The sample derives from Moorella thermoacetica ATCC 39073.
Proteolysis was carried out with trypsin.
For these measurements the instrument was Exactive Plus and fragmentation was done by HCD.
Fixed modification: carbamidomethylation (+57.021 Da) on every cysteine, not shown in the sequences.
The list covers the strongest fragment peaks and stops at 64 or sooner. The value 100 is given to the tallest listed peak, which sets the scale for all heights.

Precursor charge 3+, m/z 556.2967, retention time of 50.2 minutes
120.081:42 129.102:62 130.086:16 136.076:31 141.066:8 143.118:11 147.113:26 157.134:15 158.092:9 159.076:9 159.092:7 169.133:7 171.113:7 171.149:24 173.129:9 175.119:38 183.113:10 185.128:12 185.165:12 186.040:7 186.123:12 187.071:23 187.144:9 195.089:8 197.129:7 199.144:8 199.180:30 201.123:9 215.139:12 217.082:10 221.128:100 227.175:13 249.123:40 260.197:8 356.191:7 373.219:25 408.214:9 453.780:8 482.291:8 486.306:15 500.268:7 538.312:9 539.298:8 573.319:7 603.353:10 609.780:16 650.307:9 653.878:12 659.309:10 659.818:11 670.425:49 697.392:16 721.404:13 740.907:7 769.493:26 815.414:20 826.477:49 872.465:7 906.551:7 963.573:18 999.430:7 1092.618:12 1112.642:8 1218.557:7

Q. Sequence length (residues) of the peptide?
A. 16 residues long.

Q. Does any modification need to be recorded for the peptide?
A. No, none to report.

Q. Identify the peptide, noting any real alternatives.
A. ADSSTLEGHVLALPTR - secure, 99%

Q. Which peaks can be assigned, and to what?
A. {"175.12": "y1", "373.22": "y3", "486.31": "y4", "670.43": "y6", "769.49": "y7", "906.55": "y8", "453.78": "y8++", "963.57": "y9", "482.29": "y9++", "1092.62": "y10", "603.35": "y11++", "653.88": "y12++", "697.39": "y13++", "740.91": "y14++", "187.07": "b2", "158.09": "y1-NH3", "356.19": "y3-NH3", "159.08": "a2"}

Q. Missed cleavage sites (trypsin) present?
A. No.

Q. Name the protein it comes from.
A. Small ribosomal subunit protein uS4 (rpsD, Q2RFS5), residues 175 to 190; it is shared, with other genes numbering 1.

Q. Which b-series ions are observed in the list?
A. b2.